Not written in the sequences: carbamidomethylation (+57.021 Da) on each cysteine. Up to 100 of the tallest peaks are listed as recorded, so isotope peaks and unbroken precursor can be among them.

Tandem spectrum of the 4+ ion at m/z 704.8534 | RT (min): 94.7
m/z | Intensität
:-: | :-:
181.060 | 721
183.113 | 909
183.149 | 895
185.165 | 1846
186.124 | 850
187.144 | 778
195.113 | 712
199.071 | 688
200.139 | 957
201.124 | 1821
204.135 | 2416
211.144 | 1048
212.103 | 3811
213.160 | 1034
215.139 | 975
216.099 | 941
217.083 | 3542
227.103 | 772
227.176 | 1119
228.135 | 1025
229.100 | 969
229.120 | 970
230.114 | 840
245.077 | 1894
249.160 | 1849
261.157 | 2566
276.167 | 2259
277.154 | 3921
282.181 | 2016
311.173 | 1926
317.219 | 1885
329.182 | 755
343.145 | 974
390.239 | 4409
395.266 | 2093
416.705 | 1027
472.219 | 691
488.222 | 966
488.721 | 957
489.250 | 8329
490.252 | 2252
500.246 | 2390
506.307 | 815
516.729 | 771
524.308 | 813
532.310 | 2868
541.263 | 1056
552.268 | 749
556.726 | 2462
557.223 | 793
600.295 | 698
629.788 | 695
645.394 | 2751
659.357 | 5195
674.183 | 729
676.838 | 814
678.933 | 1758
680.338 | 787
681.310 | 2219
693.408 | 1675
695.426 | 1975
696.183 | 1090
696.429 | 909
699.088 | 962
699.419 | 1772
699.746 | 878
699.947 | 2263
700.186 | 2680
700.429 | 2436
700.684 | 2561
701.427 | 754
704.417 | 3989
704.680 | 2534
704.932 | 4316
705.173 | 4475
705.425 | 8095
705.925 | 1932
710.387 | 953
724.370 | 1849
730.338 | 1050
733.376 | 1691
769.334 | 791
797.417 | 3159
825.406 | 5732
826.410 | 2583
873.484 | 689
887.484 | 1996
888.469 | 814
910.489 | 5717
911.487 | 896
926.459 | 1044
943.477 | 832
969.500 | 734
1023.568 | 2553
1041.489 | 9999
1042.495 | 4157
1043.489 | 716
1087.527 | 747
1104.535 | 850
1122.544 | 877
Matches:
* DEVRPIDTDPNVLVMPADGVISQLGK with a potassium ion in place of a proton (+37.956 Da) (unlocalised), 90%
Peak labels:
  204.135 y2+
  317.219 y3+
  532.310 y5+
  645.394 y6+
  1122.544 y11+
  676.838 y13++
  733.376 y14++
  888.469 y17++
  245.077 b2+
  500.246 b4+
  710.387 b6+
  825.406 b7+
  926.459 b8+
  1041.489 b9+
  186.124 y2-H2O+
  1104.535 y11-H2O+
  724.370 b13-NH3++
  217.083 a2+
  797.417 a7+
  311.173 internal-PNV
  329.182 internal-ISQ
  826.410 b7+ iso1
  1042.495 b9+ iso1
  1043.489 b9+ iso2

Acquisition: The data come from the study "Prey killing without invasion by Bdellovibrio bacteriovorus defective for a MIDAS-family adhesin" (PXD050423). Recorded for this sample: organism: Escherichia coli prey with Bdellovibrio bacteriovorus predator; strain: B. bacteriovorus HD100 Δbd0875 on E. coli S17-1; material: empty bdelloplasts enriched by Percoll gradient; genotype: predator deletion of bd0875 (MIDAS adhesin). Proteins were subjected to digestion with trypsin. Fragment spectra were generated by HCD and measured on Q Exactive.